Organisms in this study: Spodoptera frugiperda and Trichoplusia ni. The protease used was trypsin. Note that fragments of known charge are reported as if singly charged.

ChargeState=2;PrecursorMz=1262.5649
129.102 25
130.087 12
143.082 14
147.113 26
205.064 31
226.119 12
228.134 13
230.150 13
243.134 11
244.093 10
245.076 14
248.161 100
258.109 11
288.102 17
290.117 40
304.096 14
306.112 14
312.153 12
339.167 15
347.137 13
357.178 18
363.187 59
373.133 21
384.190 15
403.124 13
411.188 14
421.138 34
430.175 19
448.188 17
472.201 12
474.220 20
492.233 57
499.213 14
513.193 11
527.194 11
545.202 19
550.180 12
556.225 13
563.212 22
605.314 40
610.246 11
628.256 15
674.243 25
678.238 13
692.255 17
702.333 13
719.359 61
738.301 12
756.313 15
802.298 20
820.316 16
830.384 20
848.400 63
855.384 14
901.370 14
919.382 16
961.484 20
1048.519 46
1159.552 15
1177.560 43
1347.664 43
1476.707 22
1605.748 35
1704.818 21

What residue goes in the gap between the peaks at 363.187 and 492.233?
The difference is 129.046, which corresponds to glutamate (E), residue mass 129.043.

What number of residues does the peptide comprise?
23 residues.

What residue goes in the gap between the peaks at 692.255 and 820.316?
The spacing comes out at 128.061. That corresponds to glutamine (Q), residue mass 128.059.

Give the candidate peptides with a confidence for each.
AAM(ox)GTDEQVEEGIESIENLEDTK (confidence 0.99)

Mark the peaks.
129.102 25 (y1-H2O)
130.087 12 (y1-NH3)
143.082 14 (b2)
147.113 26 (y1)
205.064 31 (internal-M(ox)G)
226.119 12 (b3-CH4SO)
228.134 13 (internal-QV)
230.150 13 (y2-H2O)
243.134 11 (internal-IE)
244.093 10 (internal-EN)
245.076 14 (internal-DE)
248.161 100 (y2)
258.109 11 (internal-EQ)
288.102 17 (internal-M(ox)GT-H2O)
290.117 40 (b3)
304.096 14 (?)
306.112 14 (internal-M(ox)GT)
312.153 12 (?)
339.167 15 (internal-EQV-H2O)
347.137 13 (b4)
357.178 18 (internal-EQV)
363.187 59 (y3)
373.133 21 (internal-DEQ)
384.190 15 (b5-CH4SO)
403.124 13 (?)
411.188 14 (?)
421.138 34 (internal-M(ox)GTD)
430.175 19 (b5-H2O)
448.188 17 (b5)
472.201 12 (internal-DEQV)
474.220 20 (y4-H2O)
492.233 57 (y4)
499.213 14 (b6-CH4SO)
513.193 11 (?)
527.194 11 (?)
545.202 19 (b6-H2O)
550.180 12 (?)
556.225 13 (?)
563.212 22 (b6)
605.314 40 (y5)
610.246 11 (?)
628.256 15 (b7-CH4SO)
674.243 25 (b7-H2O)
678.238 13 (?)
692.255 17 (b7)
702.333 13 (y6-NH3)
719.359 61 (y6)
738.301 12 (?)
756.313 15 (b8-CH4SO)
802.298 20 (b8-H2O)
820.316 16 (b8)
830.384 20 (y7-H2O)
848.400 63 (y7)
855.384 14 (b9-CH4SO)
901.370 14 (b9-H2O)
919.382 16 (b9)
961.484 20 (y8)
1048.519 46 (y9)
1159.552 15 (y10-H2O)
1177.560 43 (y10)
1347.664 43 (y12)
1476.707 22 (y13)
1605.748 35 (y14)
1704.818 21 (y15)

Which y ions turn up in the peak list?
y1, y2, y3, y4, y5, y6, y7, y8, y9, y10, y12, y13, y14 and y15.